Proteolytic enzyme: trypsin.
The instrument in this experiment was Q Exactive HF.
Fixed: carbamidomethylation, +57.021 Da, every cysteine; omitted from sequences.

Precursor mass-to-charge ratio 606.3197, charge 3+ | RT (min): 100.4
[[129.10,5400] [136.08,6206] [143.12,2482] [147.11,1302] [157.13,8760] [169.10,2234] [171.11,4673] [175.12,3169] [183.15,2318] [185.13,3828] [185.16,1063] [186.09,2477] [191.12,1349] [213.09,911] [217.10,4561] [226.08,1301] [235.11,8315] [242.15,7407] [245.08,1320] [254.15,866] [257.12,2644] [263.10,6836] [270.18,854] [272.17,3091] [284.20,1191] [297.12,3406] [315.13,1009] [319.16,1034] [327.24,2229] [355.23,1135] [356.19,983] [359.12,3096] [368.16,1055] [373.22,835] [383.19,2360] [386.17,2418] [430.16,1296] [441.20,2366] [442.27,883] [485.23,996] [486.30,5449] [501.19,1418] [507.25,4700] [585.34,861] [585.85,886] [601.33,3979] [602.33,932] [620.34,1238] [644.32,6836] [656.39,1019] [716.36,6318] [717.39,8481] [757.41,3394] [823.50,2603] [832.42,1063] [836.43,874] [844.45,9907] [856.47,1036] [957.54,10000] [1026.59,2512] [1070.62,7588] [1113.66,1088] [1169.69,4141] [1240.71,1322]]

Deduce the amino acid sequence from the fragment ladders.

A neutral mass of 1815.937 Da follows from the precursor at m/z 606.3197 with charge 3+.

y-ion series, C-terminus onward, starting at 19.018 (water plus a proton):
y1 175.12: +156.10 = R
y2 272.17: +97.05 = P
y3 373.22: +101.05 = T
y4 486.30: +113.08 = L/I
y5 601.33: +115.03 = D
y6 716.36: +115.03 = D
y7 844.45: +128.09 = K
y8 957.54: +113.09 = L/I
y9 1070.62: +113.08 = L/I
y10 1169.69: +99.07 = V
y11 1240.71: +71.02 = A
Final y -> MH+: 576.23 = an open gap

These steps get as far as [gap 576.23]AVLLKDDLTPR, leaving the gaps open. L = Leu or Ile.

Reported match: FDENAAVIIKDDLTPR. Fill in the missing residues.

Gap 576.23 -> FDENA (576.218)
Whole peptide: calculated 1815.937 Da, measured 1815.937.

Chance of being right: 99%
Matched peaks: 175.12 = y1, 272.17 = y2, 373.22 = y3, 486.30 = y4, 601.33 = y5, 716.36 = y6, 844.45 = y7, 957.54 = y8, 1070.62 = y9, 1169.69 = y10, 585.34 = y10^2+, 1240.71 = y11, 656.39 = y12^2+, 263.10 = b2, 356.19 = y3-NH3, 235.11 = a2, 242.15 = int(AAV), 257.12 = int(NAA), 284.20 = int(AVI), 297.12 = int(ENA-H2O), 315.13 = int(ENA), 355.23 = int(AAVI), 359.12 = int(DEN), 386.17 = int(ENAA), 430.16 = int(DENA), 585.85 = y10^2+ 13C, 602.33 = y5 13C